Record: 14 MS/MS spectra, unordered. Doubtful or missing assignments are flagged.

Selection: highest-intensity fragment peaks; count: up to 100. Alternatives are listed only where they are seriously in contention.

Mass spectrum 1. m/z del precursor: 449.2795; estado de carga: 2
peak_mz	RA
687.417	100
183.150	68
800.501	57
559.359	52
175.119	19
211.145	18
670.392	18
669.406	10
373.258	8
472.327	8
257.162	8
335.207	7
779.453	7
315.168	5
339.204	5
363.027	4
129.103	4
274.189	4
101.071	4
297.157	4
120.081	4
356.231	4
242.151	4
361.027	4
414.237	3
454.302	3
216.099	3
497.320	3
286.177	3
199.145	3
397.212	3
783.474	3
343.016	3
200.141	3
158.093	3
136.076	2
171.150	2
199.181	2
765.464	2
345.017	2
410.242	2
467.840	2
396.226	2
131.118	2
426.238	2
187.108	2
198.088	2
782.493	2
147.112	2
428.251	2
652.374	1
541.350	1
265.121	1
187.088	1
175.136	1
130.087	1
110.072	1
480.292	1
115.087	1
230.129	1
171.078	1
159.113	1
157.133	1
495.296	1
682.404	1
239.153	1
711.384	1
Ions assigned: y1 +R 175.119 | y2 +V 274.189 | y3 +V 373.258 | y4 +V 472.327 | y5 +S 559.359 | y6 +Q 687.417 | y7 +L 800.501 | b2 +PL 211.145 | b3 +Q 339.204 | b4 +S 426.238 | y1-NH3 158.093 | y2-NH3 257.162 | y3-NH3 356.231 | y5-H2O 541.350 | y6-H2O 669.406 | y6-NH3 670.392 | y6-H2O++ 335.207 | y7-H2O 782.493 | y7-NH3 783.474 | a2 183.150 | int(SV-CO) 159.113 | int(VV-CO) 171.150 | int(SV) 187.108 | int(QS-H2O) 198.088 | int(VV) 199.145 | int(QS) 216.099 | int(LQ) 242.151 | int(SVV) 286.177 | int(QSV-H2O) 297.157 | int(QSV) 315.168 | int(QSVV) 414.237 | int(LQSV) 428.251 | imm(Q) 101.071
Rank 1: PLQSVVVR (99%)
Formula: C40H72N12O11
Mass error: +0.1 ppm
Explained intensity: 85%
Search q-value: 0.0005
Neutral mass: 896.544 Da

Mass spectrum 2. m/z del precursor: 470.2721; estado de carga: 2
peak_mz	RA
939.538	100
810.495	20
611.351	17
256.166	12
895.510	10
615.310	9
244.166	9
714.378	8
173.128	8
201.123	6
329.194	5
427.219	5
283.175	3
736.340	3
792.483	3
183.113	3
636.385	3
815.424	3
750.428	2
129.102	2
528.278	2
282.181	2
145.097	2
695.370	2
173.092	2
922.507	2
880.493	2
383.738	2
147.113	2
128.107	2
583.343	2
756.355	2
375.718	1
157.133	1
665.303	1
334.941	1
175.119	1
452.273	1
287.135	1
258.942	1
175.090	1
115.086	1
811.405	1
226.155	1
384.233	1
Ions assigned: y5 611.351 | y6++ +R 384.233 | b2 +TA 173.092 | b3 +R 329.194 | b6 +PPL 636.385 | b7 +R 792.483 | y2-NH3 287.135 | y6-NH3 750.428 | y6-NH3++ 375.718 | a2 145.097 | prec 939.538
Rank 1: TARPPLRE (65%); or anything else (35%)
Neutral mass: 938.530 Da

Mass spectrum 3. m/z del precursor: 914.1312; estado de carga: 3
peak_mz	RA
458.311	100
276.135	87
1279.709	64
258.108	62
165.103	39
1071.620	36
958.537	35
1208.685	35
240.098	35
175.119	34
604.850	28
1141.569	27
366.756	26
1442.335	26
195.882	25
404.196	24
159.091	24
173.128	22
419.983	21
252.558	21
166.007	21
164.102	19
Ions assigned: y1 +R 175.119 | y4 +GIL 458.311 | y8 958.537 | y9 +L 1071.620 | y10 +H 1208.685 | y10++ 604.850 | y11 +A 1279.709 | b2 +FQ 276.135 | b3 +Q 404.196 | int(QE-H2O) 240.098 | int(QE) 258.108
Rank 1: FQQVQEQMEAEIAHLKQEN[Deamidated]GILR (90%)
Formula: C118H190N34O39S
Mass error: +2.5 ppm
Explained intensity: 67%
Neutral mass: 2739.372 Da

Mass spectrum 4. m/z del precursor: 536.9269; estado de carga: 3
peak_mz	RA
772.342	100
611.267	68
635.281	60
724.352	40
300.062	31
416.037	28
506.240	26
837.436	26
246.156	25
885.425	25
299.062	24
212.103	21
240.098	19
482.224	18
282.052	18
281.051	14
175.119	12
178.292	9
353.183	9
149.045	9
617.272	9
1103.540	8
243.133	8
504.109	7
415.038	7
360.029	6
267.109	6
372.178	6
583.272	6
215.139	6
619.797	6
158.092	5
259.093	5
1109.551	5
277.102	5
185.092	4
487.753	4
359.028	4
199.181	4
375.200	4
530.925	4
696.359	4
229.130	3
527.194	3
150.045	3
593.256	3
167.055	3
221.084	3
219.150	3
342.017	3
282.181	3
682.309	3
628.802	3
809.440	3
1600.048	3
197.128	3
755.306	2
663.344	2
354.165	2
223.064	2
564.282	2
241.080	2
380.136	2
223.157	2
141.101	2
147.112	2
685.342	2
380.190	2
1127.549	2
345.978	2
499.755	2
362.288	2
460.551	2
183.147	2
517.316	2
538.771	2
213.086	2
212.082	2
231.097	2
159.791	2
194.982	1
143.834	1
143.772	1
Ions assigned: y1 +R 175.119 | y2 +A 246.156 | y3 +E 375.200 | y4 +M 506.240 | y5 +E 635.281 | y6 +H 772.342 | y7 +L 885.425 | y8++ +I 499.755 | y9 +E 1127.549 | y9++ 564.282 | y10++ +E[Dehydrated] 619.797 | b4 482.224 | b5 +E 611.267 | b6 +I 724.352 | b7 +L 837.436 | b8++ +H 487.753 | b9 +E 1103.540 | b11++ +ME 682.309 | y1-NH3 158.092 | y2-NH3 229.130 | y5-H2O 617.272 | y6-NH3 755.306 | y9-H2O 1109.551 | b2-H2O 240.098 | b2-NH3 241.080 | b3-H2O 353.183 | b3-NH3 354.165 | b5-H2O 593.256 | a5 583.272 | a6 696.359 | a7 809.440 | prec-H2O+++ 530.925 | int(EL-CO) 215.139 | int(EL) 243.133 | int(HE) 267.109 | int(LHE) 380.190 | int(HEME) 527.194
Rank 1: QELE[Dehydrated]EILHEMEAR (75%); or QE[Dehydrated]LEEILHEMEAR (5%); or QELEE[Dehydrated]ILHEMEAR (5%)
Neutral mass: 1607.759 Da

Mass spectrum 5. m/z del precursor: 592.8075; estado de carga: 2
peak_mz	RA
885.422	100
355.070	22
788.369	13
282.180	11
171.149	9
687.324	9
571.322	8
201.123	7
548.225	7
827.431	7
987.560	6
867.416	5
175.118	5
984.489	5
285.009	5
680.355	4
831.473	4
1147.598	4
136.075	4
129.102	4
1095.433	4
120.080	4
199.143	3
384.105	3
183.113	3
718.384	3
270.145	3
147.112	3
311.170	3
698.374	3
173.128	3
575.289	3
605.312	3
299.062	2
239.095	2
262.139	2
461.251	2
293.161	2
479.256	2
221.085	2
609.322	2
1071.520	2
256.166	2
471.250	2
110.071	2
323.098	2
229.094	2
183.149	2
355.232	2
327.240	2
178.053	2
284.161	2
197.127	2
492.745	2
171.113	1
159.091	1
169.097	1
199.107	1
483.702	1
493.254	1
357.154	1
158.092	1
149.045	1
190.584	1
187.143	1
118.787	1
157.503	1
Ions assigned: y1 +R 175.118 | y5 687.324 | y6 +T 788.369 | y7 +P 885.422 | y8 +V 984.489 | y8++ 492.745 | y9 +S 1071.520 | b2 +LS 201.123 | y1-NH3 158.092 | y3-H2O 471.250 | y7-H2O 867.416 | b2-H2O 183.113 | b3-H2O 282.180 | a2 173.128 | int(PT-CO) 171.113 | int(VP) 197.127 | int(PT) 199.107 | int(SVP) 284.161 | imm(W) 159.091
Rank 1: LSVPTS[Dehydrated]EWQR (40%); or LSVPTSE[Dehydrated]WQR (35%); or anything else (25%)
Neutral mass: 1183.600 Da

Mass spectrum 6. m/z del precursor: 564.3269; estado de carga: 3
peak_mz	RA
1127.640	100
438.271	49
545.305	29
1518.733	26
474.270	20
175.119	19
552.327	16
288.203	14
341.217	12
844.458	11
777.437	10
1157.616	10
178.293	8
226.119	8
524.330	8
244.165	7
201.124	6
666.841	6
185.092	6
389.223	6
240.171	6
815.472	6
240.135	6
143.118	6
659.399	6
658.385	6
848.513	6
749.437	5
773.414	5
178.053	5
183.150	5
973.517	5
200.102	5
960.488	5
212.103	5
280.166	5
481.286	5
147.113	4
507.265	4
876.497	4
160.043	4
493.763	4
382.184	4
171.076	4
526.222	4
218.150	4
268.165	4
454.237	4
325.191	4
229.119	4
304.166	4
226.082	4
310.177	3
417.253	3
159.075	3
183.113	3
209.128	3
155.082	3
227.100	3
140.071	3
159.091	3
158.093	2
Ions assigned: y1 +K 147.113 | y2 +P 244.165 | y3 +P 341.217 | y4 +P 438.271 | y7 +YTI 815.472 | b4 481.286 | b5 +A 552.327 | b6++ +P 325.191 | b7 +Q 777.437 | b7++ 389.223 | b8 +V 876.497 | a5 524.330 | a7 749.437 | a8 848.513 | imm(K(ac)) 143.118
Rank 1: GRPK[Acetyl]APQVYTIPPPK (80%); or [Acetyl]-GRPKAPQVYTIPPPK (10%)
Neutral mass: 1689.959 Da

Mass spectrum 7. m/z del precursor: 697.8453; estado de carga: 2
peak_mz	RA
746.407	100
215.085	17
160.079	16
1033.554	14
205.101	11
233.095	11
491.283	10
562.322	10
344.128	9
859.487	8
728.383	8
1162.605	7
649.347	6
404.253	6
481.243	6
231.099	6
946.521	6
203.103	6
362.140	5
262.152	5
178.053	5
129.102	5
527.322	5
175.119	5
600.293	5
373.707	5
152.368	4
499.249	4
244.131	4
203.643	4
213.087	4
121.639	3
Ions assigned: y3 +K[Formyl]TK 404.253 | y4 +S 491.283 | y5 +A 562.322 | y6 +S 649.347 | y7 +P 746.407 | y7++ 373.707 | y8 +L 859.487 | y9 +S 946.521 | y10 +S 1033.554 | y11 +E 1162.605 | b2 +MT 233.095 | b3 +E 362.140 | y1-H2O 129.102 | y7-H2O 728.383 | b2-H2O 215.085 | b3-H2O 344.128 | a2 205.101 | int(TE-CO) 203.103 | int(TE-H2O) 213.087 | int(TE) 231.099 | int(SK[Formyl]) 244.131 | int(PSASK[Formyl]) 499.249
Rank 1: MTESSLPSASK[Formyl]TK (80%); or MTESSLPSASKT[Formyl]K (5%)
Neutral mass: 1393.676 Da

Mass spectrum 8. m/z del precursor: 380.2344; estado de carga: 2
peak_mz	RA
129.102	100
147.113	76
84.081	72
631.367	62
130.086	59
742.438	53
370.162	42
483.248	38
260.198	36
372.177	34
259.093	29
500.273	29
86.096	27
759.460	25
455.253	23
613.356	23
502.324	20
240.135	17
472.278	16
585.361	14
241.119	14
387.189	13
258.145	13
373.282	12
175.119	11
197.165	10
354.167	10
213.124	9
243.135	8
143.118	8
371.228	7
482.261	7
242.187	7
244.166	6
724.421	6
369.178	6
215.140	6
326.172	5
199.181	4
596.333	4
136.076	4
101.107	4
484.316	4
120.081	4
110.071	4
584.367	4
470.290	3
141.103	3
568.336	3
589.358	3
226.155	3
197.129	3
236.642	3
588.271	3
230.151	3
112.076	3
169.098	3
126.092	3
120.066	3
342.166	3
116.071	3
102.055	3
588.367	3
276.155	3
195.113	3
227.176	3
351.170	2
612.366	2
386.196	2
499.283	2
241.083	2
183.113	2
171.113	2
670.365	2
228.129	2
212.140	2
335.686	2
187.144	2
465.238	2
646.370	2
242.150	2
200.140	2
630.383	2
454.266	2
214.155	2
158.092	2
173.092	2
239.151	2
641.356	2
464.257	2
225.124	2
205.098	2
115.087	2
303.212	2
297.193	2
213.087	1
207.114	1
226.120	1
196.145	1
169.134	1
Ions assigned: y1 +K 147.113 | y2 +L 260.198 | y3 +I 373.282 | y4 +E 502.324 | y5 +S 589.358 | b2 +LG 171.113 | b3 +S 258.145 | b4 +E 387.189 | b5 +I 500.273 | b6 +L 613.356 | y1-H2O 129.102 | y1-NH3 130.086 | y2-H2O 242.187 | y4-H2O 484.316 | b3-H2O 240.135 | b4-H2O 369.178 | b5-H2O 482.261 | a2 143.118 | a3 230.151 | a5 472.278 | a6 585.361 | prec-H2O++ 371.228 | prec 759.460 | imm(K-NH3) 84.081 | imm(L/I) 86.096 | imm(K) 101.107 | imm(E) 102.055
Rank 1: LGSEILK (90%); or GSIEILK (5%)
Formula: C34H62N8O11
Mass error: +0.6 ppm
Explained intensity: 55%
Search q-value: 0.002
Neutral mass: 758.454 Da

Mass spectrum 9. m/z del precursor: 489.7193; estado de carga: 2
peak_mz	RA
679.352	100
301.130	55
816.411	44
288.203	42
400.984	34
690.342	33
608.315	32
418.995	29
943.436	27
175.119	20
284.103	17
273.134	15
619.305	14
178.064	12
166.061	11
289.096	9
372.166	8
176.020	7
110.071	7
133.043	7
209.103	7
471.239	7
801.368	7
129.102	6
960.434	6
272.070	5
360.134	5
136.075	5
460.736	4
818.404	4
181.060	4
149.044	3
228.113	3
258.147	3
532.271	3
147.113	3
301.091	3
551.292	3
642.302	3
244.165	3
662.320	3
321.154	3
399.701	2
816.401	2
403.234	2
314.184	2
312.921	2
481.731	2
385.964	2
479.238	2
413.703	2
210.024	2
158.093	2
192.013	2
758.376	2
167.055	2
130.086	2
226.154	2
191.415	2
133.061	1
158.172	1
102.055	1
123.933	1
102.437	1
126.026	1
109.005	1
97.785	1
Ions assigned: y1 +R 175.119 | y2 +I 288.203 | y3 +D 403.234 | y4 +E 532.271 | y5 +S 619.305 | y6 +A 690.342 | y8 +AG 818.404 | b3 +C[Carbamidomethyl]AG 289.096 | b4 +A 360.134 | y1-NH3 158.093 | y8-NH3 801.368 | a1 133.043 | imm(E) 102.055
Rank 1: C[Carbamidomethyl]AGASEDIR (99%)
Formula: C37H63N13O16S
Mass error: +0.4 ppm
Explained intensity: 23%
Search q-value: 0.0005
Neutral mass: 977.424 Da

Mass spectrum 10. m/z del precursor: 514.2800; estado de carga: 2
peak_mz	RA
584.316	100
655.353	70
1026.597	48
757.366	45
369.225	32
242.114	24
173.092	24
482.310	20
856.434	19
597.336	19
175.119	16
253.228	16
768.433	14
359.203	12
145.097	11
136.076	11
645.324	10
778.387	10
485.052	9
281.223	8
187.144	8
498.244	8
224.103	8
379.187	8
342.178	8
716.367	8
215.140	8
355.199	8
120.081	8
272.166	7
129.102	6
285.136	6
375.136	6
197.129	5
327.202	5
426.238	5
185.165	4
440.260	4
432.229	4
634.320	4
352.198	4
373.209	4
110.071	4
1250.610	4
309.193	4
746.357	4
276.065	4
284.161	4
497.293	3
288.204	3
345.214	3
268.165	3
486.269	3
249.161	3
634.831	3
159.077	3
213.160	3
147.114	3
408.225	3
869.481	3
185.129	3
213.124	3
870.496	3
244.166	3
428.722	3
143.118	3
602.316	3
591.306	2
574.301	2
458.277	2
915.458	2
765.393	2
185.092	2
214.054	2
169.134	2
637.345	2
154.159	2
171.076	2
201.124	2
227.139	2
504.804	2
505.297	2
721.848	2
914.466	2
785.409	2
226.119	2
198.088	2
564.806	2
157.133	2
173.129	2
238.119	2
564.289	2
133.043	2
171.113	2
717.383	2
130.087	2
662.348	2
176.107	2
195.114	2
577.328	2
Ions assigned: y1 +R 175.119 | y3 +PS 359.203 | y4 +V 458.277 | y6 +S[Dehydrated]G 584.316 | y7 +A 655.353 | y8 +L 768.433 | y9 +T 869.481 | b2 +AS 159.077 | b4 +TL 373.209 | y3-NH3 342.178 | y4-H2O 440.260 | y7-H2O 637.345 | b3-H2O 242.114 | b4-H2O 355.199 | b5-H2O 426.238 | a4 345.214 | int(AS[Dehydrated]G) 198.088 | int(S[Dehydrated]GV) 226.119 | int(VPS) 284.161
Rank 1: ASTLAS[Dehydrated]GVPSR (70%); or anything else (30%)
Neutral mass: 1026.545 Da

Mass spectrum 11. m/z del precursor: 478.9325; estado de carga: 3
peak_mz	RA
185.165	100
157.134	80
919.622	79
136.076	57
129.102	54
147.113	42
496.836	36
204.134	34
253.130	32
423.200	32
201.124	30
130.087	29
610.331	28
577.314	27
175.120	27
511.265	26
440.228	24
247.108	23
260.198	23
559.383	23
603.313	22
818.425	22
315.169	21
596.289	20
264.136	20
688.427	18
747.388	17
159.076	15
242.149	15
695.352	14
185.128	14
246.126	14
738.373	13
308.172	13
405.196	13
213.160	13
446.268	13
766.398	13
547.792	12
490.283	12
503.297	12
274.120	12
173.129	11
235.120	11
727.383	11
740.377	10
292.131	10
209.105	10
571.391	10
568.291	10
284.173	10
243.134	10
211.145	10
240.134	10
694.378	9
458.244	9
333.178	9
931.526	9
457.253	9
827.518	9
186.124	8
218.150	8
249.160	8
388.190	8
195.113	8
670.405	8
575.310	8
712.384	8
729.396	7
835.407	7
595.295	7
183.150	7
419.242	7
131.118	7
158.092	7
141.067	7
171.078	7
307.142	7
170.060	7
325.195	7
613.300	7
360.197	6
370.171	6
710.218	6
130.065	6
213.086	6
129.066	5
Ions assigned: nothing assigned
Rank 1: no confident match
Neutral mass: 1433.776 Da

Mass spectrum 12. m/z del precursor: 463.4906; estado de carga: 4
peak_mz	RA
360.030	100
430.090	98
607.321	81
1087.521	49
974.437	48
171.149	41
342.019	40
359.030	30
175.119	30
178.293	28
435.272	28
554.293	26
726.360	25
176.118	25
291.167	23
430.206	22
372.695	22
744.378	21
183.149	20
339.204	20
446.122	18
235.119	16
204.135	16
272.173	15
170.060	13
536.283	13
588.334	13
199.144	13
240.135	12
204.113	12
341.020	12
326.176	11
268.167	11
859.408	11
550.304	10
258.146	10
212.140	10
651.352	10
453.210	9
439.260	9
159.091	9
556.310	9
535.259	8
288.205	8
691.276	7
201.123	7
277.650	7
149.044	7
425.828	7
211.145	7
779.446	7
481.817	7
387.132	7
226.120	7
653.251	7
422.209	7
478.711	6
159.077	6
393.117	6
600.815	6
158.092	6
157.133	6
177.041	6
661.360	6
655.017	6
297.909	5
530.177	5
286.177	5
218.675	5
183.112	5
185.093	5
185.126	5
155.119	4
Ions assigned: y1 +R 175.119 | y2 +I 288.205 | y3 +F 435.272 | y4 +D 550.304 | y5 +G 607.321 | y6 +H 744.378 | y6++ 372.695 | y7 +D 859.408 | y7++ 430.206 | y8 +D 974.437 | y9 +L 1087.521 | y10++ +L 600.815 | b6 554.293 | b6++ 277.650 | b7 +P 651.352 | b7++ 326.176 | b9++ +LL 439.260 | y1-NH3 158.092 | y6-H2O 726.360 | y8-H2O++ 478.711 | y9-H2O++ 535.259 | b6-H2O 536.283 | int(GSL-H2O) 240.135 | int(GSL) 258.146 | int(LKD[Dehydrated]) 339.204
Rank 1: AGSLKD[Dehydrated]PLLDDHGDFIR (50%); or AGS[Dehydrated]LKDPLLDDHGDFIR (35%); or anything else (15%)
Neutral mass: 1849.933 Da

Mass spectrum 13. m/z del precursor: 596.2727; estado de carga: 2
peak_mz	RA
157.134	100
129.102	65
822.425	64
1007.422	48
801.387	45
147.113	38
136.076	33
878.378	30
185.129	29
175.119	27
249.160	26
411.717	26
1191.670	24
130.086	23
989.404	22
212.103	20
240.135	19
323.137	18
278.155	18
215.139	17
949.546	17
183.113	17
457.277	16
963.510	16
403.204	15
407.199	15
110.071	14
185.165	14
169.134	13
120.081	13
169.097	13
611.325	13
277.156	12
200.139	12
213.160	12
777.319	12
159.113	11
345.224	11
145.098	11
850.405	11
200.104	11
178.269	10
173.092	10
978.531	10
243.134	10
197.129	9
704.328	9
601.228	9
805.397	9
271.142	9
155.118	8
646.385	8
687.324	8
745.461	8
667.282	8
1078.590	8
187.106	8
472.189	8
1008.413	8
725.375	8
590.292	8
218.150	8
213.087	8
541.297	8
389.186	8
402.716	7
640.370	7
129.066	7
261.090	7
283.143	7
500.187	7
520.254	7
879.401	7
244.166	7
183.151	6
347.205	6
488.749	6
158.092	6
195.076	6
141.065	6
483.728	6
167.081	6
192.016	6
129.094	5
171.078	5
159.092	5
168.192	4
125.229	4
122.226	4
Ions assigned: y1 +K 147.113 | y2 +M 278.155 | y3 +E 407.199 | y5 +ME 667.282 | y7 +T[Dehydrated]Q 878.378 | y8 +E 1007.422 | b2 +AL 185.129 | y1-H2O 129.102 | y1-NH3 130.086 | y3-H2O 389.186 | y8-H2O 989.404 | a2 157.134 | int(ET[Dehydrated]QM) 472.189
Rank 1: ALET[Dehydrated]QMEEMK (75%); or ALETQME[Dehydrated]EMK (10%); or anything else (15%)
Neutral mass: 1190.531 Da

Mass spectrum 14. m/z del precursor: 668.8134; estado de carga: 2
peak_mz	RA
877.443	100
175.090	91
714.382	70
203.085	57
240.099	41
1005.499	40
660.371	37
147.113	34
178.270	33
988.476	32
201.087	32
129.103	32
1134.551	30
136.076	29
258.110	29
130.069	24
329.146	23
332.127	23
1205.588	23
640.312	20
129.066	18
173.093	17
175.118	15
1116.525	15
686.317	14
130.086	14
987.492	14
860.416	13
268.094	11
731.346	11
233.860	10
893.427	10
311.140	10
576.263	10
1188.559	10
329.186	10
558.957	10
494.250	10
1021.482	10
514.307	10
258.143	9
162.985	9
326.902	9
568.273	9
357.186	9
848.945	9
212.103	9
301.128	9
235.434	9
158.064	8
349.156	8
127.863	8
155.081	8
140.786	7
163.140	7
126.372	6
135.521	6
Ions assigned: y1 +K 147.113 | y2 +E[Dehydrated] 258.143 | y3 +A 329.186 | y6 +KEQ 714.382 | y7 +Y 877.443 | y8 +Q 1005.499 | y9 +E 1134.551 | y10 +A 1205.588 | b2 +MA 203.085 | b3 +E 332.127 | y1-H2O 129.103 | y1-NH3 130.086 | y5-H2O 568.273 | y7-NH3 860.416 | y8-H2O 987.492 | y8-NH3 988.476 | y8-H2O++ 494.250 | y9-H2O 1116.525 | y10-NH3 1188.559 | a2 175.090 | int(AE-CO) 173.093 | int(AE) 201.087 | int(EQ-H2O) 240.099 | int(EQ) 258.110 | int(AEQ) 329.146 | imm(Y) 136.076
Rank 1: MAEQYKEQAE[Dehydrated]K (70%); or MAEQYKE[Dehydrated]QAEK (15%); or anything else (15%)
Neutral mass: 1335.612 Da

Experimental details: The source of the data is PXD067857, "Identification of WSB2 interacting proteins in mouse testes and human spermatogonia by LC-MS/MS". Organisms in this study: Homo sapiens and Mus musculus. The digesting enzyme was trypsin. Acquisition instrument: Orbitrap Fusion Lumos. Where isotope peaks gave a fragment's charge, it was converted to its singly charged m/z.